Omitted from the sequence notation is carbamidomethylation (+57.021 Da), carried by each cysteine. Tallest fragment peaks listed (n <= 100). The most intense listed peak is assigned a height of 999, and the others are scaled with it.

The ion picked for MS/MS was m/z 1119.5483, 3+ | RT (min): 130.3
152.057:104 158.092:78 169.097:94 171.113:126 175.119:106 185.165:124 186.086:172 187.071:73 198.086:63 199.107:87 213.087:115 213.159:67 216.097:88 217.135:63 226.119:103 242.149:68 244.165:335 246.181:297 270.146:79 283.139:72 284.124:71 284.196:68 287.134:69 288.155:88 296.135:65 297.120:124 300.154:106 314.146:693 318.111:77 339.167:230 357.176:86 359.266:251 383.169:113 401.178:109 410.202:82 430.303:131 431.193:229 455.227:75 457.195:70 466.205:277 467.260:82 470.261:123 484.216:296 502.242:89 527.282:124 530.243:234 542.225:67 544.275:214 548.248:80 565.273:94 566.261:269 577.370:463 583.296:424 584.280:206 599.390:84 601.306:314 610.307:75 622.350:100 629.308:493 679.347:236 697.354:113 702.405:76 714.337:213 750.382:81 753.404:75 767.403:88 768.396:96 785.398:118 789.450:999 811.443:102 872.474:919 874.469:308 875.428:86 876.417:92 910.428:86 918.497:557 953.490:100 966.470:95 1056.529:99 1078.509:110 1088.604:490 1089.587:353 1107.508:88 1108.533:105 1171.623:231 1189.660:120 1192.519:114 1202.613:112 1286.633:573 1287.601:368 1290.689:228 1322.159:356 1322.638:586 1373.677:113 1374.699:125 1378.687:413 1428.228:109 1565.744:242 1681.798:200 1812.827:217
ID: NAQSTVIAPTGTIGLVMDCDTTGIEPDFALVK and a sodium ion in place of a proton (+21.982 Da), position not fixed by the fragments - fairly confident
Observed mass: 3355.623 Da
Fragment ions: {"a2": 158.092, "internal AP": 169.097, "internal IG": 171.113, "internal VI-28": 185.165, "b2": 186.086, "internal QS-18": 198.086, "internal PT": 199.107, "internal PD": 213.087, "internal VI": 213.159, "internal QS": 216.097, "y2": 246.181, "internal APT": 270.146, "internal VIA": 284.196, "internal AQS": 287.134, "internal STV": 288.155, "b3-18": 296.135, "b3-17": 297.120, "internal GIE": 300.154, "b3": 314.146, "internal PTGT": 357.176, "y3": 359.266, "b4-18": 383.169, "b4": 401.178, "y4": 430.303, "internal PDFA": 431.193, "internal PTGTI": 470.261, "b5-18": 484.216, "internal PTGTIG": 527.282, "internal PDFAL": 544.275, "y5": 577.370, "b6": 601.306, "b7-17": 697.354, "b8-18": 767.403, "b8-17": 768.396, "y7": 789.450, "y8": 918.497, "b10-17": 966.470, "y10": 1088.604, "y20^2": 1108.533, "y11-18": 1171.623, "y11": 1189.660, "y24^2": 1286.633, "y12": 1290.689, "y25^2": 1322.159, "y26^2": 1378.687, "y27^2": 1428.228, "y14": 1565.744}

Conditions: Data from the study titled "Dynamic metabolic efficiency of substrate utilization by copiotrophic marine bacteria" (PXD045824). The study covers Alteromonas macleodii and Ruegeria pomeroyi DSS-3. Conditions of this sample: strain: DSS-3; material: cells; medium: glucose + acetate. The proteins underwent trypsin digestion. The instrument was Orbitrap Fusion.